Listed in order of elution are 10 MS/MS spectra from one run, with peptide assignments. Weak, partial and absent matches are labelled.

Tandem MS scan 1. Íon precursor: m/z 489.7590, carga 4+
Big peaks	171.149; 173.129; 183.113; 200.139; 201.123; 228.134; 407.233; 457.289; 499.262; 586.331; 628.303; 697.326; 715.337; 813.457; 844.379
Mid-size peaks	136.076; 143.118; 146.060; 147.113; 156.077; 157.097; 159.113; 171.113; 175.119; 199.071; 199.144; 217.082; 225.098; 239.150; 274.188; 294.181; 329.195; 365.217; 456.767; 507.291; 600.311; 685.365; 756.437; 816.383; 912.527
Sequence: [+57.0215]-VRGEESEVTVGGLEPGRK
Confidence: 85%
Not ruled out: -
Elemental formula: C81H138N26O30 | Species: Homo sapiens
Peak annotations:
- GL-CO internal, 143.118
- y1, 147.113
- b1, 157.097
- GL internal, 171.113
- VT-CO internal, 173.129
- VT-H2O internal, 183.113
- ES-H2O internal, 199.071
- VT internal, 201.123
- ES internal, 217.082
- GGL internal, 228.134
- y8 2+, 407.233
- y9 2+, 456.767
- y4, 457.289
- b4, 499.262
- y10 2+, 507.291
- y5, 586.331
- a5, 600.311
- b5, 628.303
- b6-H2O, 697.326
- b6, 715.337
- y7, 756.437
- y8, 813.457
- a7, 816.383
- b7, 844.379
- y9, 912.527

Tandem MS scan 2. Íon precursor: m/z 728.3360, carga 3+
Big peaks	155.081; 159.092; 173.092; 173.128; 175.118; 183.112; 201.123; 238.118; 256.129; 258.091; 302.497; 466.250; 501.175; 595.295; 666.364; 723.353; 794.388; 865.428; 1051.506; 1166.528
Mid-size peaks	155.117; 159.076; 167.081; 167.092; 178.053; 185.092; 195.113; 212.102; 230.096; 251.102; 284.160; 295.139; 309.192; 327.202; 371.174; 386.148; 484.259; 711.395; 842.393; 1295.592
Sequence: ATTVTGTPC[+57.0215]QDWAAQEPH[+57.0215]R
Confidence: 75%
Not ruled out: -
Peak annotations:
- b2-H2O, 155.081
- TG internal, 159.076
- imm(W), 159.092
- b2, 173.092
- TV-CO internal, 173.128
- y1, 175.118
- TV-H2O internal, 183.112
- TV internal, 201.123
- PC[+57.0215]-CO internal, 230.096
- b3-H2O, 256.129
- PC[+57.0215] internal, 258.091
- PC[+57.0215]Q internal, 386.148
- y3, 466.250
- PC[+57.0215]QD internal, 501.175
- y4, 595.295
- y5, 723.353
- y6, 794.388
- y7, 865.428
- y8, 1051.506
- y9, 1166.528

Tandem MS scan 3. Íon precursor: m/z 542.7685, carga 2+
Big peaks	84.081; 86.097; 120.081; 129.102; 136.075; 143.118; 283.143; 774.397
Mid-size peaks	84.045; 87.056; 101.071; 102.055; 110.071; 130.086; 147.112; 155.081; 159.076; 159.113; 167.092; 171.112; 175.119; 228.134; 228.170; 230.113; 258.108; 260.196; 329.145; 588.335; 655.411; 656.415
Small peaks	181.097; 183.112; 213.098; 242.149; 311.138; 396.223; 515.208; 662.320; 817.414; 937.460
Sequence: FYGEVNDIK
Confidence: 85%
Not ruled out: -
Elemental formula: C50H73N11O16 | Species: Homo sapiens
Peak annotations:
- imm(E-H2O), 84.045
- imm(K-NH3), 84.081
- imm(L/I), 86.097
- imm(N), 87.056
- imm(E), 102.055
- imm(F), 120.081
- y1-H2O, 129.102
- y1-NH3, 130.086
- imm(Y), 136.075
- y1, 147.112
- y2, 260.196
- a2, 283.143
- b2, 311.138
- VND internal, 329.145
- y5, 588.335
- y7, 774.397
- y8, 937.460

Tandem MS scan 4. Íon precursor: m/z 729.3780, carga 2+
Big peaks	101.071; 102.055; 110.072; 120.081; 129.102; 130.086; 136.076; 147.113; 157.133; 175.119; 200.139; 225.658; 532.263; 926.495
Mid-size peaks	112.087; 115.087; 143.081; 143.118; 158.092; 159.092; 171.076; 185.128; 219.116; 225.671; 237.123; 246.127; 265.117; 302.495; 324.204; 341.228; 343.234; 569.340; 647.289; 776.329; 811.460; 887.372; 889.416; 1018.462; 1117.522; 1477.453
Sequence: ALRVELEDWNGR
Confidence: 99%
Not ruled out: -
Elemental formula: C63H100N20O20 | Species: Homo sapiens
Peak annotations:
- imm(E), 102.055
- imm(R-NH3), 112.087
- a2, 157.133
- y1-NH3, 158.092
- imm(W), 159.092
- y1, 175.119
- b2, 185.128
- b3-NH3, 324.204
- b3, 341.228
- y4, 532.263
- b5, 569.340
- y5, 647.289
- y6, 776.329
- b7, 811.460
- y7, 889.416
- b8, 926.495
- y8, 1018.462
- y9, 1117.522

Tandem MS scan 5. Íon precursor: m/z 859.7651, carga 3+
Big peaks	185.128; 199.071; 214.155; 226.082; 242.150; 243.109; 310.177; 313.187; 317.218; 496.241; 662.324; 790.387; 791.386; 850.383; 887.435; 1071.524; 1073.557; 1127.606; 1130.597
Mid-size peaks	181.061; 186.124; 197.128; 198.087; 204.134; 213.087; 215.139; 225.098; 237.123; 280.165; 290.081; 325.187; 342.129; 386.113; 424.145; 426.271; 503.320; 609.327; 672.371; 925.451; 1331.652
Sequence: AIQLTYNPDESSKPNMIDAATLK[+57.0215]
Confidence: 10%
Not ruled out: AIQLTYNPDESSK[+57.0215]PNMIDAATLK 10%; AIQLTYNPDESSKPNM[+57.0215]IDAATLK 5%
Peak annotations under the best match:
- b2, 185.128
- y1-H2O, 186.124
- y1, 204.134
- b3, 313.187
- y2, 317.218
- PDE internal, 342.129
- b4, 426.271
- b6-H2O, 672.371
- y16 2+, 887.435
- y10, 1130.597

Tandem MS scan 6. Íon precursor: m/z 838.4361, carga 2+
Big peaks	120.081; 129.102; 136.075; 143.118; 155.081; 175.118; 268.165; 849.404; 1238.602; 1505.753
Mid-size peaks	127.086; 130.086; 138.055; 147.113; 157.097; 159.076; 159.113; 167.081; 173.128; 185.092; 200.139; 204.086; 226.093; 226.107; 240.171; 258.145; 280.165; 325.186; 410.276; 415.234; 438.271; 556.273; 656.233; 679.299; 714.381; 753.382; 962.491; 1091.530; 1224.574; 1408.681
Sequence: [+57.0215]-IPGIFELGISSQSDR
Confidence: 80%
Not ruled out: -
Peak annotations:
- imm(F), 120.081
- PG-CO internal, 127.086
- a1, 143.118
- PG internal, 155.081
- y1, 175.118
- a2, 240.171
- GIS internal, 258.145
- b2, 268.165
- b3, 325.186
- a4, 410.276
- PGIF internal, 415.234
- b4, 438.271
- y6, 679.299
- b6, 714.381
- y14 2+, 753.382
- y8, 849.404
- y9, 962.491
- y10, 1091.530
- y11, 1238.602
- y14, 1505.753

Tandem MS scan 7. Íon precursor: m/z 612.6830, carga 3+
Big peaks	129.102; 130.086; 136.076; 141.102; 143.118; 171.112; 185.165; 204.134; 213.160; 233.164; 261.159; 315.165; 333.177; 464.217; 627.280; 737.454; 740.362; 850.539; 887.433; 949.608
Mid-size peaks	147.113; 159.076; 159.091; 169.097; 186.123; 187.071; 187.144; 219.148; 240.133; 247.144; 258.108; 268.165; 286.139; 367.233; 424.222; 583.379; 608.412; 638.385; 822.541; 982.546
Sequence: VLEKLPGLVFLYME[+57.0215]K
Confidence: 75%
Not ruled out: -
Peak annotations:
- y1-H2O, 129.102
- y1-NH3, 130.086
- imm(Y), 136.076
- GL-CO internal, 143.118
- y1, 147.113
- GL internal, 171.112
- a2, 185.165
- b2, 213.160
- VF-CO internal, 219.148
- FL-CO internal, 233.164
- VF internal, 247.144
- FL internal, 261.159
- LPG internal, 268.165
- y2-H2O, 315.165
- y2, 333.177
- PGLV internal, 367.233
- FLY internal, 424.222
- y3, 464.217
- b5, 583.379
- y4, 627.280
- b7, 737.454
- y5, 740.362
- a8, 822.541
- b8, 850.539
- y6, 887.433
- b9, 949.608

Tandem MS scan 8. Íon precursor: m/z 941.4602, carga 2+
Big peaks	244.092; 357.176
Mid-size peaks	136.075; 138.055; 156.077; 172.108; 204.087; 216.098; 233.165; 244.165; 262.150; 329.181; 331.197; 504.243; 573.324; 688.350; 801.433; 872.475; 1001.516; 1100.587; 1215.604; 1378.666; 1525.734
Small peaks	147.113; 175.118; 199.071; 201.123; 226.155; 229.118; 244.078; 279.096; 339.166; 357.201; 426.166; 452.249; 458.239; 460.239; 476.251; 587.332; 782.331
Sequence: [+57.0215]-ADLFYDVEALDLESPK
Confidence: 70%
Not ruled out: -
Peak annotations:
- imm(Y), 136.075
- y1, 147.113
- DL-CO internal, 201.123
- a2, 216.098
- y2-H2O, 226.155
- DL internal, 229.118
- b2, 244.092
- y2, 244.165
- YD internal, 279.096
- a3, 329.181
- y3, 331.197
- b3-H2O, 339.166
- b3, 357.176
- FYD internal, 426.166
- y4, 460.239
- a4, 476.251
- b4, 504.243
- y5, 573.324
- y6, 688.350
- b6, 782.331
- y7, 801.433
- y8, 872.475
- y9, 1001.516
- y10, 1100.587
- y11, 1215.604
- y12, 1378.666
- y13, 1525.734

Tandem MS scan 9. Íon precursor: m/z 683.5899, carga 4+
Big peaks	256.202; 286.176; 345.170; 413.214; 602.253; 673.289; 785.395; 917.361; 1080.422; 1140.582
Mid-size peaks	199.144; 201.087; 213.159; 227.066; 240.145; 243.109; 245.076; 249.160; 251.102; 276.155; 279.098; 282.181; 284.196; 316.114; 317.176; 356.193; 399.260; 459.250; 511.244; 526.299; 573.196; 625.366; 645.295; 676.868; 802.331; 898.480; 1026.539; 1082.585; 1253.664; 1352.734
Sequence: [+57.0215]-RMPC[+57.0215]AEDYLSVVLNQLC[+57.0215]VLHEK
Confidence: 70%
Not ruled out: -
Peak annotations:
- VV internal, 199.144
- AE internal, 201.087
- VL internal, 213.159
- ED-H2O internal, 227.066
- NQ internal, 243.109
- ED internal, 245.076
- DY-CO internal, 251.102
- y2, 276.155
- DY internal, 279.098
- SVV internal, 286.176
- AED internal, 316.114
- a2, 317.176
- b2, 345.170
- LNQ internal, 356.193
- LSVV internal, 399.260
- y3, 413.214
- y4, 526.299
- PC[+57.0215]AED internal, 573.196
- b4, 602.253
- y5, 625.366
- a5, 645.295
- b5, 673.289
- y11 2+, 676.868
- y6, 785.395
- b6, 802.331
- y7, 898.480
- b7, 917.361
- y8, 1026.539
- b8, 1080.422
- y9, 1140.582
- y10, 1253.664
- y11, 1352.734

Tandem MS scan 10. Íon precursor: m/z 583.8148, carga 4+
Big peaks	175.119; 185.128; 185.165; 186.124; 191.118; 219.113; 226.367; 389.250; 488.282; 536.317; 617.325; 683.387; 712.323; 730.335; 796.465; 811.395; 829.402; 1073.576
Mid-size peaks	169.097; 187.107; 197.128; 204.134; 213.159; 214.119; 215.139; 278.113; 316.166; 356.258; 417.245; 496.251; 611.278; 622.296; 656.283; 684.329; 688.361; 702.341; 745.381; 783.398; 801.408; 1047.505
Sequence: ELDRDTVFALVNYIFFK[+57.0215]GK
Confidence: 75%
Not ruled out: -
Peak annotations:
- AL internal, 185.128
- LV-CO internal, 185.165
- y2-H2O, 186.124
- y2-NH3, 187.107
- FA-CO internal, 191.118
- y2, 204.134
- LV internal, 213.159
- VN internal, 214.119
- a2, 215.139
- FA internal, 219.113
- NY internal, 278.113
- y3, 389.250
- b4-H2O, 496.251
- y4, 536.317
- b5-H2O, 611.278
- y5, 683.387
- a6, 702.341
- b6-H2O, 712.323
- b6, 730.335
- y6, 796.465
- a7, 801.408
- b7-H2O, 811.395
- b7, 829.402
- b9, 1047.505
- y8, 1073.576

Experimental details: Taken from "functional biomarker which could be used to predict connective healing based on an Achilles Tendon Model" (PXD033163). Organism(s): Homo sapiens. Tendon biopsies from patients with acute Achilles tendon rupture taken during surgical repair were profiled by label-free proteomics to find proteins prognostic of good versus poor 1-year patient-reported and functional outcome. The candidate eEF2 was then studied by gene silencing in fibroblasts. Experimental condition: material: Achilles tendon biopsy; clinical group: acute Achilles tendon rupture; method: C18 nanoLC, Q Exactive HF, data-dependent HCD. Enzymatic digestion was performed using trypsin. Precursor fragmentation: HCD.